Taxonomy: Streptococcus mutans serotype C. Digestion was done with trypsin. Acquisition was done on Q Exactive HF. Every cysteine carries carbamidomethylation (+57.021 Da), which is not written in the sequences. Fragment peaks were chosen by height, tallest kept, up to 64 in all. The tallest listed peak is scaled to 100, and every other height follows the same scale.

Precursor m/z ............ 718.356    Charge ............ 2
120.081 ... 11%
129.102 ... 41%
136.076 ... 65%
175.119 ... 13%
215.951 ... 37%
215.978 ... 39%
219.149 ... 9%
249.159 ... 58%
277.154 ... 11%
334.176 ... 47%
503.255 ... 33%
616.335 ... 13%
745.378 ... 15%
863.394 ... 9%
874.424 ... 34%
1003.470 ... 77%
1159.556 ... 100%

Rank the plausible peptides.
* IYGVEEEIAQER, almost certain

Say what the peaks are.
mz,ion
136.076,Y immonium
175.119,y1
249.159,a2
277.154,b2
334.176,b3
503.255,y4
616.335,y5
745.378,y6
874.424,y7
1003.470,y8
1159.556,y10

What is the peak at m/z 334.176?
m/z 334.176: b3, the first 3 residues (IYG), charge 1+.